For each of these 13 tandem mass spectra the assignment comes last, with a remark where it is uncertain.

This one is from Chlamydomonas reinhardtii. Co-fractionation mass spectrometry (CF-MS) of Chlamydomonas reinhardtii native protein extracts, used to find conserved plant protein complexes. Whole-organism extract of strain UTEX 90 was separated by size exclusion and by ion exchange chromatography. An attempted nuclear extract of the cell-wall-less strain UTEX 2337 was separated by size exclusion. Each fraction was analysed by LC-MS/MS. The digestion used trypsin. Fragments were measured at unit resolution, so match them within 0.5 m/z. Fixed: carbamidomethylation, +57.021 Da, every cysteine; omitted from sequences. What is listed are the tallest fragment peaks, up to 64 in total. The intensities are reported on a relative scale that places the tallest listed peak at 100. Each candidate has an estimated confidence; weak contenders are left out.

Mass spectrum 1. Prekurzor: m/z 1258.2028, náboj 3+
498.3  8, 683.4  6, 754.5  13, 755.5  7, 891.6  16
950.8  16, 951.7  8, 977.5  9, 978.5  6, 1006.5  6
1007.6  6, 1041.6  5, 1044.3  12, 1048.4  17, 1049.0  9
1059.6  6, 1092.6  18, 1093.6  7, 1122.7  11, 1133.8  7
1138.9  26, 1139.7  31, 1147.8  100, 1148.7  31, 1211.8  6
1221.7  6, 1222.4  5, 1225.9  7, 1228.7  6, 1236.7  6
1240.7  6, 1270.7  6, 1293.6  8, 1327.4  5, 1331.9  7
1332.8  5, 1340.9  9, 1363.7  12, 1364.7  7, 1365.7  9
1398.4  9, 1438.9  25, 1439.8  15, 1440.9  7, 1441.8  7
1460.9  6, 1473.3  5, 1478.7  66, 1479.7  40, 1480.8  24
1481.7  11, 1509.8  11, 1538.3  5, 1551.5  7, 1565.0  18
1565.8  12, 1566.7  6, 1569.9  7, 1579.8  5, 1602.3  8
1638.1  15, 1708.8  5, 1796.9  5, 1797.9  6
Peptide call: IGADGYREDDEAADPTEEEEVDEDDDHGGAAPIIR at M+1 - 80%
Annotation:
498.3  y4
683.4  y13(2+)
754.5  y8
755.5  y8 M+1
891.6  y9
977.5  b9
978.5  b9 M+1
1006.5  y10
1048.4  y19(2+)
1092.6  b10
1093.6  b10 M+1
1147.8  y21(2+)
1221.7  b11
1236.7  y12
1240.7  y23(2+)
1340.9  y25(2+)
1363.7  b13
1364.7  b13 M+1
1365.7  y13
1398.4  y26(2+)
1478.7  b14
1479.7  b14 M+1
1480.8  y14
1481.7  y14 M+1
1509.8  b27(2+)
1538.3  b28(2+)
1579.8  y15
1602.3  b30(2+)
1638.1  b31(2+)
1708.8  y16

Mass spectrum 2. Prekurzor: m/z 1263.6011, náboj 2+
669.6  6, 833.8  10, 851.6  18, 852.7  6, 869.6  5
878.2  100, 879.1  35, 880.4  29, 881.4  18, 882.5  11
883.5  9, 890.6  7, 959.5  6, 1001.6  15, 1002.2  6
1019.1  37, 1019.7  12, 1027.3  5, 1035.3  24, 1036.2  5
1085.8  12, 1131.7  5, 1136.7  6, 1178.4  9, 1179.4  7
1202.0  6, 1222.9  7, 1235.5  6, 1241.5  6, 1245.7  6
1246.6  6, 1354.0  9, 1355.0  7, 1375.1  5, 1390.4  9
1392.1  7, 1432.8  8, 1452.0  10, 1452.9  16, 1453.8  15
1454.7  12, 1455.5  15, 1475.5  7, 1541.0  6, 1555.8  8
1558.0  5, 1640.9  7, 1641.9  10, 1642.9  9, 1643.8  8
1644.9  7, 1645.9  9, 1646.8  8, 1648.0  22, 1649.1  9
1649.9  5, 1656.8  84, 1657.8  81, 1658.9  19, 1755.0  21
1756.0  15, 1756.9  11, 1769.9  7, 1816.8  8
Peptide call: AAAAATPTTIPGAGAGDGDGEEAAAAANR at M+1 - 75%
Annotation:
851.6  b10-18
852.7  b10-18 M+1
869.6  b10
959.5  y10
1035.3  y23(2+)
1085.8  y24(2+)
1131.7  y12
1246.6  y13
1452.0  b18
1656.8  y19
1657.8  y19 M+1
1769.9  y20

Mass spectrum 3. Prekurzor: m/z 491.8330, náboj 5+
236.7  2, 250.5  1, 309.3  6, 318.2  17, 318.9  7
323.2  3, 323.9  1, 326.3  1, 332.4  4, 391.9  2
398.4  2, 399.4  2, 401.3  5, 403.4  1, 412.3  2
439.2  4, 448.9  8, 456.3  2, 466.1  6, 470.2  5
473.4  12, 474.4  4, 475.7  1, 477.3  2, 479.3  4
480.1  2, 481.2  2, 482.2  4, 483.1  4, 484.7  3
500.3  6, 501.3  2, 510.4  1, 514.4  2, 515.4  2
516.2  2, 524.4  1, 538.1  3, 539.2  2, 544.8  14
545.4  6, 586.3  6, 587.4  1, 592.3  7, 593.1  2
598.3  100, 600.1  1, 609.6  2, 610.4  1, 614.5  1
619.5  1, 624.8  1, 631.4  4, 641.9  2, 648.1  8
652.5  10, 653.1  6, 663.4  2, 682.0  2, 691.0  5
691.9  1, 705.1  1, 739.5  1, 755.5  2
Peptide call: LRETYCSHIGYEYMHIPER at M+1 - 99%
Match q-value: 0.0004
Annotation:
401.3  y3
473.4  y7(2+)
482.2  b4-18
500.3  b4
501.3  b4 M+1
544.8  y13(3+)
598.3  y14(3+)
648.1  y10(2+)
652.5  y15(3+)
663.4  b5
691.0  b11(2+)

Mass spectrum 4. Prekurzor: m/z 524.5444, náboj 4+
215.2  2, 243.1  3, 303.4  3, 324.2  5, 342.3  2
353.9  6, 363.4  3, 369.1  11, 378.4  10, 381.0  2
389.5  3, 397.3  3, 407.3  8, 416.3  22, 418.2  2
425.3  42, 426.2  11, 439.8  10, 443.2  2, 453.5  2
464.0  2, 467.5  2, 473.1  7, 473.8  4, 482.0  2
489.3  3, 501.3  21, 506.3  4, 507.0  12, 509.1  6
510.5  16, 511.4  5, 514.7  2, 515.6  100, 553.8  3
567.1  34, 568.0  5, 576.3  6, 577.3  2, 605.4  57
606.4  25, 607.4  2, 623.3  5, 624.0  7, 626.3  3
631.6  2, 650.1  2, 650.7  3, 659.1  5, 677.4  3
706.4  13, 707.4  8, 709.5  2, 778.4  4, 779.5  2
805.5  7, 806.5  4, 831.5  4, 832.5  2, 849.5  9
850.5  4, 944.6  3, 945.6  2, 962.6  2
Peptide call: KALHDVLQNIIATTSAEAAK at M+1 - 99%
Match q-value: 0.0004
Annotation:
378.4  b10(3+)
416.3  b11(3+) or y9-18(2+)
418.2  y4
425.3  y9(2+)
439.8  b12(3+)
489.3  y5
507.0  b14(3+)
510.5  b9(2+)
567.1  b10(2+)
576.3  y6
577.3  y6 M+1
623.3  b11(2+)
677.4  y7
709.5  b13(2+)
778.4  y8
779.5  y8 M+1
831.5  y9-18
849.5  y9
850.5  y9 M+1
962.6  y10

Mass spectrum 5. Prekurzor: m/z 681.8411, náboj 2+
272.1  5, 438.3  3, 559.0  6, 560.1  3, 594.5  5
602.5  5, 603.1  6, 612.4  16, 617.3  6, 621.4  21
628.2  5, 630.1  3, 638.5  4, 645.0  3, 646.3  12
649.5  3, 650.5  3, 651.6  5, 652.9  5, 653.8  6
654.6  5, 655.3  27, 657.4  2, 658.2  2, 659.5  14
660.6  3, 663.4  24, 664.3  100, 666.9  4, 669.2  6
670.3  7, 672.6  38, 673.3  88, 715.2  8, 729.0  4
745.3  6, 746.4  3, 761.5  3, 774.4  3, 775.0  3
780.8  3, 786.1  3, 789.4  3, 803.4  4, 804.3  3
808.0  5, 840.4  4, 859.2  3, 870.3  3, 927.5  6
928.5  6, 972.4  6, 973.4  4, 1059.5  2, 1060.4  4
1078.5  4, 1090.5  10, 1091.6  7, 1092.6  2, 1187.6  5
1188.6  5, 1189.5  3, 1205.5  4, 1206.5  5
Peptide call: RDTWWGGLSQR at M+1 - 99%
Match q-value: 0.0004
Annotation:
272.1  b2
617.3  y6
672.6  precursor-18(2+)
673.3  precursor-17(2+)
745.3  b5
746.4  b5 M+1
803.4  y7
1059.5  b9
1090.5  y9
1091.6  y9 M+1
1205.5  y10

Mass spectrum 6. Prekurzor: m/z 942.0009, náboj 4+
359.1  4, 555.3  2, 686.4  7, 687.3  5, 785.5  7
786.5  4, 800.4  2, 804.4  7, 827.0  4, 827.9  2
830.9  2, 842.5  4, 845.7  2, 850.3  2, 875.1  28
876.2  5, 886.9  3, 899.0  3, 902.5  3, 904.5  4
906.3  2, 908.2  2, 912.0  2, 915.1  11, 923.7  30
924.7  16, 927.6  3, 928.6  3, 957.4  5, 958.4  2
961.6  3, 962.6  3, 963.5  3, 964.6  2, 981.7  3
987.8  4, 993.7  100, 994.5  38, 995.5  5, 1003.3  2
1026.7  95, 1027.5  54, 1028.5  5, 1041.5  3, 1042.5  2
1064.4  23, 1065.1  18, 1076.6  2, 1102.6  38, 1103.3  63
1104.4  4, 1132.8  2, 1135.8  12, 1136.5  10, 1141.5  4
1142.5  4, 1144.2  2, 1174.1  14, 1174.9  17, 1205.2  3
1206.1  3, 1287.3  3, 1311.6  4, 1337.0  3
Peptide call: GWDVDIVCPVPDGSRPAAIQIAAELGLPYREGLVK at M+3 - 90%
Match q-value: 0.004
Annotation:
555.3  b5-18
686.4  b6
785.5  b7
786.5  b7 M+1
961.6  y8
1064.4  y30(3+)
1102.6  y31(3+)
1141.5  b10
1205.2  y23(2+)

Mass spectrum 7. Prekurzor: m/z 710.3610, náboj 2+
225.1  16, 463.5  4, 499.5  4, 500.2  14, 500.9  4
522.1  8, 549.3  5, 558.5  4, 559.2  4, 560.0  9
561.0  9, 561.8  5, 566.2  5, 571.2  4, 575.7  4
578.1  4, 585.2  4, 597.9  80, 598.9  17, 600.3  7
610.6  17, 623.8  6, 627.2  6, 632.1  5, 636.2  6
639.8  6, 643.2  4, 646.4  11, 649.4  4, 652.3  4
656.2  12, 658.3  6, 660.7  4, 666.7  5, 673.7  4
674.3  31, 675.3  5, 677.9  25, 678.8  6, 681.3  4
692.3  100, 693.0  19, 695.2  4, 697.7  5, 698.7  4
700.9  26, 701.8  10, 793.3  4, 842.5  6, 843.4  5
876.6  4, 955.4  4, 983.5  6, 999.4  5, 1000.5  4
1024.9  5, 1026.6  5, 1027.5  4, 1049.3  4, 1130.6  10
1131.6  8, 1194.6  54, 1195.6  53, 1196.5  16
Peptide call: SHPAALM(+15.99)ASAAFTK at M+1 - 99%
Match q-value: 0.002
Annotation:
225.1  b2
597.9  y12(2+)
700.9  precursor-18(2+)
842.5  y8
955.4  y9
1026.6  y10
1194.6  y12

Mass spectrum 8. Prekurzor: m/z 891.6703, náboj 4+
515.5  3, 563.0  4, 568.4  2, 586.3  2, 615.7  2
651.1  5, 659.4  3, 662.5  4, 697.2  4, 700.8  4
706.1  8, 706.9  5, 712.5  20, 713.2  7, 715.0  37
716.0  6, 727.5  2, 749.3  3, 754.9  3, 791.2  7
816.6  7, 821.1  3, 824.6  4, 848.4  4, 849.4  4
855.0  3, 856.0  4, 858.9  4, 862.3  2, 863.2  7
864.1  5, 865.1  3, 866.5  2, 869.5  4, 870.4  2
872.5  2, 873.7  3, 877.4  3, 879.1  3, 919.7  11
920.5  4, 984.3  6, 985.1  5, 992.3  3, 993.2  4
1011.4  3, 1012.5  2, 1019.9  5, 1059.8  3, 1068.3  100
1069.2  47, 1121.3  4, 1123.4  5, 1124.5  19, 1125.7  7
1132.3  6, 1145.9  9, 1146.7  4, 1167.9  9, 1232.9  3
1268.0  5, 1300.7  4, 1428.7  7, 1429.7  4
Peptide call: KAEAADKAEDAEAQPAEGAEGAEAKPESGGEGAAPPR at M+1 - 90%
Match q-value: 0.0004
Annotation:
586.3  b6
712.5  y23(3+)
715.0  b14(2+)
919.7  y20(2+)
1068.3  y23(2+)
1124.5  y12
1125.7  y12 M+1
1145.9  y36(3+)
1167.9  y25(2+)
1300.7  b13
1428.7  b14
1429.7  b14 M+1

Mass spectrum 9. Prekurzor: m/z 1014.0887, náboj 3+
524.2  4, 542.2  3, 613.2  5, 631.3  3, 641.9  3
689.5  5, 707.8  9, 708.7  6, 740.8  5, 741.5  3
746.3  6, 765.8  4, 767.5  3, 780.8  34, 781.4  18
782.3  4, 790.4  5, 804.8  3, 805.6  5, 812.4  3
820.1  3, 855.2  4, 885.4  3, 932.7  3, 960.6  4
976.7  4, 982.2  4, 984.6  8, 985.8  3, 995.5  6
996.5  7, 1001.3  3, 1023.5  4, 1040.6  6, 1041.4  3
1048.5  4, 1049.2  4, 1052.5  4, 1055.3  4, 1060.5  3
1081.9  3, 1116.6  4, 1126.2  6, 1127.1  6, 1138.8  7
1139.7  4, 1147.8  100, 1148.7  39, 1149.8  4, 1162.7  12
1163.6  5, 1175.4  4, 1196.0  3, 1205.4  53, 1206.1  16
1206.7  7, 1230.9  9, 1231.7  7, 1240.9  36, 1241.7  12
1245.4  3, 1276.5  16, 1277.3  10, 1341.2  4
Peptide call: EDDEAADPTEEEEVDEDDDHGGAAPIIR at M+1 - 90%
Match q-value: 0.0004
Annotation:
631.3  b6
740.8  y14(2+)
746.3  b7
780.8  b14(2+)
781.4  y15-18(2+)
790.4  y15(2+)
1048.5  y19(2+)
1147.8  y21(2+)
1162.7  b21-18(2+)
1205.4  y22(2+)
1240.9  y23(2+)
1276.5  y24(2+)

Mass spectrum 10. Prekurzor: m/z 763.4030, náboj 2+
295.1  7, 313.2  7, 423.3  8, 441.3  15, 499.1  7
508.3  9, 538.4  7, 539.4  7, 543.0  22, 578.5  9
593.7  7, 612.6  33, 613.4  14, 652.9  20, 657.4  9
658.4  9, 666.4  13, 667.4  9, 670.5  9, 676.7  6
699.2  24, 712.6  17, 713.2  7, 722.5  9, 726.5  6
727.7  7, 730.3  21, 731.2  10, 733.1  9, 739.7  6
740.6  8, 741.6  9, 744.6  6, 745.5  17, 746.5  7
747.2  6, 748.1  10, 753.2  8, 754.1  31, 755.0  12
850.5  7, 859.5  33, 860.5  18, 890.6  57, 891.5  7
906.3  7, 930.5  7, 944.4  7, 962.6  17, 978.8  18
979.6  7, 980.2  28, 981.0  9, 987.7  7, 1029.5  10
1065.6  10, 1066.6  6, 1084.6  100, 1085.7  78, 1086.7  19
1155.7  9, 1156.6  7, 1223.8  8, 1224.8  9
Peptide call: KGPSAPGAPQSCIVR at M+1 - 99%
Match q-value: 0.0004
Annotation:
423.3  b5-18
441.3  b5
538.4  b6
543.0  y10(2+)
578.5  y11(2+)
666.4  b8
670.5  y13(2+)
699.2  y14(2+)
744.6  y6-18
745.5  b9-18
754.1  precursor-18(2+)
859.5  y7
860.5  y7 M+1
891.5  b10
930.5  y8
987.7  y9
1084.6  y10
1085.7  y10 M+1
1155.7  y11
1156.6  y11 M+1

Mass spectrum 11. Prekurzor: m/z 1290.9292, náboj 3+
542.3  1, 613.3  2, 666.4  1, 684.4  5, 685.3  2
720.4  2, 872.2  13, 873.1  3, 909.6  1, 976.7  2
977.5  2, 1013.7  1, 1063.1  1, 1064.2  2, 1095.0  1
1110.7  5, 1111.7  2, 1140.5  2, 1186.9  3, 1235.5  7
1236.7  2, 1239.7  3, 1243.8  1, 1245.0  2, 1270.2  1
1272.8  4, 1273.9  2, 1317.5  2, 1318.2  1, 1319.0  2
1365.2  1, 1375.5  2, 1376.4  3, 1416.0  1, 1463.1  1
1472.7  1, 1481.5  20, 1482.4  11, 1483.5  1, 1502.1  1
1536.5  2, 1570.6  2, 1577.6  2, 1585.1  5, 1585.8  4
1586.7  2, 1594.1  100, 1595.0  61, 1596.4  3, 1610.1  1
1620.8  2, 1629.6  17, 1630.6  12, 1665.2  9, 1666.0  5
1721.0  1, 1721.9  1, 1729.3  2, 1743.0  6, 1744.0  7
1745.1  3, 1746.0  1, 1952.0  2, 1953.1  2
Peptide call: AAAAEQAAPQPDDFDFAEAN(+0.98)DDVAAEEPAAASAAAAGKPK - 45%; else AAAAEQAAPQPDDFDFAEANDDVAAEEPAAASAAAAGKPK at M+1 - 15%
Annotation for the first candidate:
613.3  b7
684.4  b8
685.3  b8 M+1
1110.7  y13
1111.7  y13 M+1
1239.7  y14
1375.5  y28(2+)
1481.5  y30(2+) or b15-17
1594.1  y32(2+)
1629.6  y33(2+)
1665.2  y34(2+)

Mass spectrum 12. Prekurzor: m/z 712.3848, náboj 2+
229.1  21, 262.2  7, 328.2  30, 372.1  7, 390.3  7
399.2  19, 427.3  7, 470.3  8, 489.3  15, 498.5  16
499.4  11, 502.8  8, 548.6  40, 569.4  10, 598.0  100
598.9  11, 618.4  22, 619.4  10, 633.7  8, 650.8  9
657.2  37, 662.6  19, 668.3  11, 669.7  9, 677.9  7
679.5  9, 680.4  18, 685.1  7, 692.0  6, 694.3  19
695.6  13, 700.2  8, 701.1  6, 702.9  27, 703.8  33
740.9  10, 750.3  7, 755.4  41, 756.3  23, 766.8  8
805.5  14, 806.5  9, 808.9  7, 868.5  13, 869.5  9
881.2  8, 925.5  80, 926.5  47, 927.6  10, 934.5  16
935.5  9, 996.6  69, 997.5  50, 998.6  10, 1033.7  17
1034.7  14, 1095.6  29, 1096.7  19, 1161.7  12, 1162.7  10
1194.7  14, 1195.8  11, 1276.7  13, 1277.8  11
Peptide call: VEVVAGLHEVQDK at M+1 - 99%
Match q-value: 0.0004
Annotation:
229.1  b2
262.2  y2
328.2  b3
372.1  y3-18
390.3  y3
399.2  a4
427.3  b4
470.3  a5
489.3  y4
498.5  b5
548.6  y10(2+)
598.0  y11(2+)
618.4  y5
619.4  y5 M+1
662.6  y12(2+)
668.3  b7
702.9  precursor-18(2+)
703.8  precursor-17(2+)
755.4  y6
756.3  y6 M+1
805.5  b8
806.5  b8 M+1
868.5  y7
869.5  y7 M+1
925.5  y8
926.5  y8 M+1
934.5  b9
935.5  b9 M+1
996.6  y9
997.5  y9 M+1
1033.7  b10
1034.7  b10 M+1
1095.6  y10
1096.7  y10 M+1
1161.7  b11
1162.7  b11 M+1
1194.7  y11
1195.8  y11 M+1
1276.7  b12
1277.8  b12 M+1

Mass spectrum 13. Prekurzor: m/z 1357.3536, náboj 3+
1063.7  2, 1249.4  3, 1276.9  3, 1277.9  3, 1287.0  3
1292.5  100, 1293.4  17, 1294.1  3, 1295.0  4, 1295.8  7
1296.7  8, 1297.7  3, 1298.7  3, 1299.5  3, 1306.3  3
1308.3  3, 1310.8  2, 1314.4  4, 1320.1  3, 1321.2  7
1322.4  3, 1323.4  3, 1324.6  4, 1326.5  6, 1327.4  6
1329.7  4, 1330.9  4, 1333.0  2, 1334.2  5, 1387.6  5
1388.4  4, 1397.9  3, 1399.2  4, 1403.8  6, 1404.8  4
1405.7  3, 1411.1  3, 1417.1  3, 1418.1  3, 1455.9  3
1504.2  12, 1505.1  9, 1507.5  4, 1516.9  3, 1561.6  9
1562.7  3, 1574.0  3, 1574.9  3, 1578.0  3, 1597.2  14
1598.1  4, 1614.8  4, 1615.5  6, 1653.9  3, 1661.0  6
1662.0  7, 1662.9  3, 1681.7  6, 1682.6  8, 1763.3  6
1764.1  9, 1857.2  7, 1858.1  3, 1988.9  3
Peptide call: VGQCVYGIANPWGLGHTLSQ(+0.98)GLVSGLGCELSGCGLLPLK at M+1 - 75%; else VGQCVYGIAN(+0.98)PWGLGHTLSQGLVSGLGCELSGCGLLPLK at M+1 - 10%
Annotation for the first candidate:
1403.8  y13
1404.8  y13 M+1
1455.9  y28(2+)
1504.2  y29(2+)
1516.9  y14
1561.6  y30(2+)
1574.0  y15
1574.9  y15 M+1
1597.2  y31(2+)